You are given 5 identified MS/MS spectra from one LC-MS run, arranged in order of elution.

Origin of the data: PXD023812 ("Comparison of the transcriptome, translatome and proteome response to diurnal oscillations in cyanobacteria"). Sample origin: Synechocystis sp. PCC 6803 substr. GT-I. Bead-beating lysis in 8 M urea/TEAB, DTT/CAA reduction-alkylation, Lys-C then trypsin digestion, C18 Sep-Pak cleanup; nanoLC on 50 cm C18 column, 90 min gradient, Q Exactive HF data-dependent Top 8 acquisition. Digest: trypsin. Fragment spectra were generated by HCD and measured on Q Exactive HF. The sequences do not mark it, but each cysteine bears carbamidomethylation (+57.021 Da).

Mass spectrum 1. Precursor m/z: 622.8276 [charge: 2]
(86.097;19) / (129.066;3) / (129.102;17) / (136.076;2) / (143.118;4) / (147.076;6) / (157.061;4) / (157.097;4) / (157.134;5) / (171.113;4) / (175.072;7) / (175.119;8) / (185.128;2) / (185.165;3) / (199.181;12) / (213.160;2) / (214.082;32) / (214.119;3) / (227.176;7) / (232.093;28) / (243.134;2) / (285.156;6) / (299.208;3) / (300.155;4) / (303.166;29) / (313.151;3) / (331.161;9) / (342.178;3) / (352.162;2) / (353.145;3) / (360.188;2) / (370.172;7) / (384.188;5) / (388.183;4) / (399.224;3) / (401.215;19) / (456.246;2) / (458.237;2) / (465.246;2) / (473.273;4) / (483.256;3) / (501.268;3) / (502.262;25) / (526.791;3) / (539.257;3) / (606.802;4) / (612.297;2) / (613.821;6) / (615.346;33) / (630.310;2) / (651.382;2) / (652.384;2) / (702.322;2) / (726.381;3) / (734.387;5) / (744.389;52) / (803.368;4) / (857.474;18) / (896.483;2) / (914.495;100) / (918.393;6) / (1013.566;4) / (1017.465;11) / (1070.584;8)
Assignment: SSGVGLEITPER 99%
Formula: C52H89N15O20; Cleavages seen: 9 of 11; Neutral mass: 1243.641 Da; Order not shown by the fragments: P10-E11
Peaks accounted for:
y8	914.495
y6	744.389
y5	615.346
b3-H2O	214.082
a4	303.166
b3	232.093
y4	502.262
y3	401.215
immonium L/I	86.097
y7	857.474
int. GV-CO	129.102
b4	331.161
y1	175.119
y10	1070.584
b2	175.072
b5-H2O	370.172
a2	147.076
precursor-H2O++	613.821
y3-NH3	384.188
b2-H2O	157.061
y9	1013.566
int. GL	171.113
a6	473.273
int. GV	157.097
b5	388.183
int. GLE	300.155
int. GL-CO	143.118
int. GVG	214.119
b6	501.268
y10-H2O++	526.791
y6-H2O	726.381
b6-H2O	483.256
int. VGLE	399.224
b4-H2O	313.151
a5	360.188
b7-H2O	612.297
b7	630.310
int. LE	243.134
y8-H2O	896.483
Probably co-isolated: IIVDTYGGYSR, 2+, precursor 622.32. Ions: b2 227.176, y5 539.257, y6 702.322, y7 803.368, y8 918.393, y9 1017.465

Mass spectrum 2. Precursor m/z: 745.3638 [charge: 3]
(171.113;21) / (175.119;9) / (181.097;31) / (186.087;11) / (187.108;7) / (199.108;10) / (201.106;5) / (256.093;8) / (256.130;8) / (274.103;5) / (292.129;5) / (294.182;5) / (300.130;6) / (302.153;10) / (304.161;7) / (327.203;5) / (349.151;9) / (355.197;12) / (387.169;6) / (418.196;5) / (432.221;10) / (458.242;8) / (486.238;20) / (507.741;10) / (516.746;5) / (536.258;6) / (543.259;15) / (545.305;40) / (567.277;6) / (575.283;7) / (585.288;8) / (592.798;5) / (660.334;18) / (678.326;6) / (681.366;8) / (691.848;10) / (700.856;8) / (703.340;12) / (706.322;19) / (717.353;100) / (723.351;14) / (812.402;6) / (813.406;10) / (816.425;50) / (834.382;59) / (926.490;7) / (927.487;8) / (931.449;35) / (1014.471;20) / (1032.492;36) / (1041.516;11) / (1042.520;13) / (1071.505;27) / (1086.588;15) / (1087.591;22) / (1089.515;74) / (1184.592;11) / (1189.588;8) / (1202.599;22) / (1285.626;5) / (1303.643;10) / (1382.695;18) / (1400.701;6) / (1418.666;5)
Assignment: MPSAVGYQPTLGTDVGDLQER 99%
Formula: C95H152N26O34S; Cleavages seen: 16 of 20; Neutral mass: 2233.070 Da; Order not shown by the fragments: M1-A4, P9-T10
Peaks accounted for:
y6	717.353
y10	1089.515
b8	834.382
y7	816.425
y4	545.305
b10	1032.492
int. PT-H2O	181.097
y10-H2O	1071.505
b12	1202.599
int. AV	171.113
b10-H2O	1014.471
b5	486.238
b7	706.322
y13-H2O	1382.695
y5	660.334
b6	543.259
int. PSAV	355.197
int. PT	199.108
b13	1303.643
y3	432.221
y9-H2O++	507.741
y13-H2O++	691.848
int. GYQ	349.151
y1	175.119
int. PTLGTD	585.288
int. PSA	256.130
int. GTD-H2O	256.093
y13++	700.856
a5	458.242
int. PSAVGY	575.283
y2	304.161
b4	387.169
y13	1400.701
y10-H2O++	536.258
a7	678.326
int. GTD	274.103
y9++	516.746
y11-H2O++	592.798
a2	201.106
int. YQ	292.129
b13-H2O	1285.626
b14	1418.666

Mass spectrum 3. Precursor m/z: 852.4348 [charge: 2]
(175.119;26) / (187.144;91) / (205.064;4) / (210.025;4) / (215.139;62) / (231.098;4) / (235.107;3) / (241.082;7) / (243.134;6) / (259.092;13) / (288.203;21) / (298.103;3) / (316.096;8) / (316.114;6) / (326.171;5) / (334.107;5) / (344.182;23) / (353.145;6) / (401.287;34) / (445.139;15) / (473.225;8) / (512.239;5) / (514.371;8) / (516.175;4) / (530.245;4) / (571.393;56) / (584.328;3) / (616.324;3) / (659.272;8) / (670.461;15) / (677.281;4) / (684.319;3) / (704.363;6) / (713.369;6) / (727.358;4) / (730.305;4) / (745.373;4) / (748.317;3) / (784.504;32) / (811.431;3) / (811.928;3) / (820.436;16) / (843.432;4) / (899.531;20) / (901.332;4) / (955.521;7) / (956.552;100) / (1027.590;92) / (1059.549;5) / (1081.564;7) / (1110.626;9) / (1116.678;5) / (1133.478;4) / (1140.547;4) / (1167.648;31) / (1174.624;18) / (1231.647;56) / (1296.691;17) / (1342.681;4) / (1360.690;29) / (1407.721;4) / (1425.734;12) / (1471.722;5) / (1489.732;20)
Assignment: TLEEGM[Oxidation]AGDNVGLLLR 99%
Formula: C71H122N20O26S; Cleavages seen: 14 of 15; Neutral mass: 1702.855 Da; Order not shown by the fragments: T1-L2
Peaks accounted for:
y9	956.552
y10	1027.590
a2	187.144
b2	215.139
y5	571.393
y12	1231.647
y3	401.287
y7	784.504
y12-CH4SO	1167.648
y13	1360.690
y1	175.119
b3	344.182
y2	288.203
y8	899.531
y14	1489.732
y11	1174.624
y13-CH4SO	1296.691
precursor-CH4SO++	820.436
y6	670.461
int. EE	259.092
y14-CH4SO	1425.734
y11-CH4SO	1110.626
int. EGM[Oxidation]-H2O	316.096
y4	514.371
b4	473.225
b6-H2O	659.272
int. EE-H2O	241.082
y14-CH4SO++	713.369
int. LE	243.134
int. EEG	316.114
y14-H2O	1471.722
b3-H2O	326.171
int. EGM[Oxidation]	334.107
b5-H2O	512.239
b7-H2O	730.305
b5	530.245
y13-H2O	1342.681
int. EE-CO	231.098
precursor-H2O++	843.432
b11	1133.478
int. GM[Oxidation]	205.064
b6	677.281
y14++	745.373
y12-CH4SO++	584.328
b7	748.317
int. EEG-H2O	298.103
y12++	616.324
b7-CH4SO	684.319

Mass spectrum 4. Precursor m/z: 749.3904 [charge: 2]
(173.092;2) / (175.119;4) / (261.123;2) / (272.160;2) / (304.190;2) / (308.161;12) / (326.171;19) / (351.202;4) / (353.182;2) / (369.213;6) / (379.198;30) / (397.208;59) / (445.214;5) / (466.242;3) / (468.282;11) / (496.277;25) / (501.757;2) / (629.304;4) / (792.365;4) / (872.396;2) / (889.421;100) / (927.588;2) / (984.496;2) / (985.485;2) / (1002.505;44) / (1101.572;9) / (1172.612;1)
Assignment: [Gln->pyro-Glu]-QITAVLPYYGYAR 99%
Formula: C72H104N16O19; Cleavages seen: 8 of 12; Neutral mass: 1496.766 Da; Order not shown by the fragments: Q1-T3, G10-A12
Peaks accounted for:
y7	889.421
b4	397.208
y8	1002.505
b4-H2O	379.198
b5	496.277
b3	326.171
b3-H2O	308.161
a5	468.282
y9	1101.572
a4	369.213
y7++	445.214
y5	629.304
y1	175.119
y6	792.365
y4	466.242
int. TA	173.092
y8++	501.757
int. TAV	272.160
int. PY	261.123
y7-NH3	872.396
y8-NH3	985.485
y10	1172.612

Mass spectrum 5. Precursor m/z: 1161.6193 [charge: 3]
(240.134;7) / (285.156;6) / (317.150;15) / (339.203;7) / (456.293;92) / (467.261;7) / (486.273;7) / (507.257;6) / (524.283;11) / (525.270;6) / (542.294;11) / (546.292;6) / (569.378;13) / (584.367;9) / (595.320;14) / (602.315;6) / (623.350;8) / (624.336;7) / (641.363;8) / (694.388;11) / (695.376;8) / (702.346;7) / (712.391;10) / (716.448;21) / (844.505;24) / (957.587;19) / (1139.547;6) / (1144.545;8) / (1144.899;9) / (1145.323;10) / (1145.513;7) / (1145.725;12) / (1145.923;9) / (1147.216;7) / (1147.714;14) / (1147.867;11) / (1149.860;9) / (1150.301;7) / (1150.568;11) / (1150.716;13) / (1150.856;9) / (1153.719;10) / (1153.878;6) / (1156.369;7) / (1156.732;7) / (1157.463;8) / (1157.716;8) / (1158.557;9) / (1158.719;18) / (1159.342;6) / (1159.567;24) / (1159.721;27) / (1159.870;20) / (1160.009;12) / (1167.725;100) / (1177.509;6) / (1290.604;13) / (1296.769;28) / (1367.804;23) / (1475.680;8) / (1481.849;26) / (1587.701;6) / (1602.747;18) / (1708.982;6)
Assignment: GVTVNAVAPGFIATDMTENLNAEPILQFIPLAR 90%
Formula: C157H252N40O47S; Cleavages seen: 12 of 32; Neutral mass: 3481.836 Da; Order not shown by the fragments: G1-A6, A8-E18, N19-L20, P24-I25, P30-R33
Peaks accounted for:
y10	1167.725
y4	456.293
y11	1296.769
y13	1481.849
y7	844.505
y12	1367.804
y6	716.448
y8	957.587
y5	569.378
b6-H2O	524.283
b6	542.294
b8-H2O	694.388
y10++	584.367
b7	641.363
b7-H2O	623.350
b8-NH3	695.376
b3-H2O	240.134
b7-NH3	624.336
b4-H2O	339.203
int. QFIP	486.273
y15	1708.982
int. VNA	285.156
b6-NH3	525.270